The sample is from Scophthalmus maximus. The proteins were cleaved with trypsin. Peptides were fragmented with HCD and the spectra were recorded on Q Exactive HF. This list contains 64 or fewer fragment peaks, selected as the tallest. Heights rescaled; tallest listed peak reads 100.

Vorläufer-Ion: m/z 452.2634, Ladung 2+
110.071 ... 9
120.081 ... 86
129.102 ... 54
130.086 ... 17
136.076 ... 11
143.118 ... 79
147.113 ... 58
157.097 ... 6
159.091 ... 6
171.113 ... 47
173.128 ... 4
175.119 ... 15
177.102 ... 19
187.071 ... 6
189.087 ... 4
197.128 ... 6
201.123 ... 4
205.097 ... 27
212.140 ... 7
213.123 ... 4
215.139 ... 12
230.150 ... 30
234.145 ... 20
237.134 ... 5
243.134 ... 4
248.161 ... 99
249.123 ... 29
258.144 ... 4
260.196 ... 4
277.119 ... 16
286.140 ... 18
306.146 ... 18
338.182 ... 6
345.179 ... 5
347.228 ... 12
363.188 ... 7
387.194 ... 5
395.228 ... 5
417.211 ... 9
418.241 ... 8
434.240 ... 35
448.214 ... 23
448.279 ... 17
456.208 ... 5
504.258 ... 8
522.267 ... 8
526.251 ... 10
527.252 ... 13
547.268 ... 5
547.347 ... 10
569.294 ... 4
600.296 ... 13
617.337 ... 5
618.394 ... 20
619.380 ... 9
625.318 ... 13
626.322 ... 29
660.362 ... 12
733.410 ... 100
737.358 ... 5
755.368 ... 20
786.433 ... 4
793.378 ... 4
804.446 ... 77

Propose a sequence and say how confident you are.
VADAVTSLK
How sure: 0.99

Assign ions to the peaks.
129.102 is y1-H2O; 130.086 is y1-NH3; 143.118 is a2; 147.113 is y1; 171.113 is b2; 173.128 is internal VT-CO; 187.071 is internal AD; 189.087 is internal TS; 201.123 is internal VT; 258.144 is a3; 260.196 is y2; 286.140 is b3; 347.228 is y3; 448.279 is y4; 547.347 is y5; 733.410 is y7; 786.433 is y8-H2O; 804.446 is y8

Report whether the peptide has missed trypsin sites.
None present.

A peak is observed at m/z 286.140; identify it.
m/z 286.140 is assigned as b3, that is, the first 3 residues (VAD), charge 1+.